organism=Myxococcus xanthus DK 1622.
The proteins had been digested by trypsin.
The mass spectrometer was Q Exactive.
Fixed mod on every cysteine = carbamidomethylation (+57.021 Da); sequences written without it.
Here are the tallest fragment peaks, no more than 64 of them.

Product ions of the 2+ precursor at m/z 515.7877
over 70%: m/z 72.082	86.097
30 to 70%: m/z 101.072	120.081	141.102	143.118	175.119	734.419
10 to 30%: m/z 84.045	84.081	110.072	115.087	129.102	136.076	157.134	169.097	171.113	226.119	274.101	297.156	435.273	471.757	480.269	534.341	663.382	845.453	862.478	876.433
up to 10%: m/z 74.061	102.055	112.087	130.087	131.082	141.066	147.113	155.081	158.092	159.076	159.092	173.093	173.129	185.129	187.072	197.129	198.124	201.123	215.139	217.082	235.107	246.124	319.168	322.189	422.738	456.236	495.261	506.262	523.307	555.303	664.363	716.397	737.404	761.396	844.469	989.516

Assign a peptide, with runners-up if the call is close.
APQAEVLFR, probability 0.99

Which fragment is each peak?
* 175.119 = y1
* 322.189 = y2
* 435.273 = y3
* 534.341 = y4
* 663.382 = y5
* 734.419 = y6
* 862.478 = y7
* 480.269 = y8(2+)
* 169.097 = b2
* 297.156 = b3
* 158.092 = y1-17
* 844.469 = y7-18
* 845.453 = y7-17
* 422.738 = y7-18(2+)
* 471.757 = y8-17(2+)
* 141.102 = a2
* 198.124 = internal PQ-28
* 226.119 = internal PQ
* 72.082 = immonium V
* 84.045 = immonium E-18
* 86.097 = immonium L/I
* 101.072 = immonium Q
* 102.055 = immonium E
* 112.087 = immonium R-17
* 120.081 = immonium F

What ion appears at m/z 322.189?
At m/z 322.189 the ion is y2, which denotes the last 2 residues (FR), charge 1+.